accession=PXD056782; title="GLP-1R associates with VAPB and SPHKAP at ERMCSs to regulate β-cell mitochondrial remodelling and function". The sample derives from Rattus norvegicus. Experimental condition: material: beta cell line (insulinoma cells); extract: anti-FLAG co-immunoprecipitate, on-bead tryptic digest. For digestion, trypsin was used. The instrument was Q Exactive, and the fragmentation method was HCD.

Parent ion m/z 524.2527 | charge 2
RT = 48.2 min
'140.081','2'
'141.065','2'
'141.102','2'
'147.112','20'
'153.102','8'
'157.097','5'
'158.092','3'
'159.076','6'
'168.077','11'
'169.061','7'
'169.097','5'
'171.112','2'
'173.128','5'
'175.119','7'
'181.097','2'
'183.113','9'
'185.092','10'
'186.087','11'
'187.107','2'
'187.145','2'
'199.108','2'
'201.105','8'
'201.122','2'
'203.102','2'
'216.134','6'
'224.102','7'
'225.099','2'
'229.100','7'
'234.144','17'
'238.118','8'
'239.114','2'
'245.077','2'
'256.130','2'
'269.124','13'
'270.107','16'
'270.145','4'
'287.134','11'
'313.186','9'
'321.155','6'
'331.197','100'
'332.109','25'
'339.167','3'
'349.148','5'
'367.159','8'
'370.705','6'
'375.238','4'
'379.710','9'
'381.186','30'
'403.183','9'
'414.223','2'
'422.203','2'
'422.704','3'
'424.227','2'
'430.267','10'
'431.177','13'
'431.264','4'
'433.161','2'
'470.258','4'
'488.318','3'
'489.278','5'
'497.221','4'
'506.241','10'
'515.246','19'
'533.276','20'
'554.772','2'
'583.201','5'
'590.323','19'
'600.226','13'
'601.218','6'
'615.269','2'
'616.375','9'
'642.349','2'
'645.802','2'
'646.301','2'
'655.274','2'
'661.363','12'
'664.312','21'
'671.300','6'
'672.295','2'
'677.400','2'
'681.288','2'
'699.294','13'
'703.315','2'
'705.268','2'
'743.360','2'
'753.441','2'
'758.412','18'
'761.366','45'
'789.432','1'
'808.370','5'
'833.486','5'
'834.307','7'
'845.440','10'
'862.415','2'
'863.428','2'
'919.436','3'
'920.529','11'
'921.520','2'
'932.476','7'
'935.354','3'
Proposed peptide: QGTPMCVPSK - 99%
Mods: none | Calculated monoisotopic mass: 1046.4889 Da | Error: +1.9 ppm | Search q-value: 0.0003 | Residues whose order the peaks leave open: none
Peak assignments: int. GT-H2O 141.07 | y1 147.11 | int. PS-CO 157.10 | a2 158.09 | int. GT 159.08 | b2-H2O 168.08 | b2-NH3 169.06 | int. TP-CO 171.11 | int. TP-H2O 181.10 | int. PS 185.09 | b2 186.09 | int. TP 199.11 | int. PM-CO 201.11 | y2-H2O 216.13 | int. PM 229.10 | y2 234.14 | int. GTP-H2O 238.12 | int. GTP 256.13 | b3-H2O 269.12 | b3-NH3 270.11 | b3 287.13 | y3-H2O 313.19 | y3 331.20 | int. PMC 332.11 | b4-NH3 367.16 | y7^2 381.19 | y8-H2O^2 422.70 | y4 430.27 | int. PMCV 431.18 | b5-H2O 497.22 | prec-H2O^2 515.25 | y5 533.28 | b6-H2O 600.23 | y6-H2O 646.30 | y6 664.31 | b7-H2O 699.29 | y7-H2O 743.36 | y7 761.37 | y8 862.42 | y9 919.44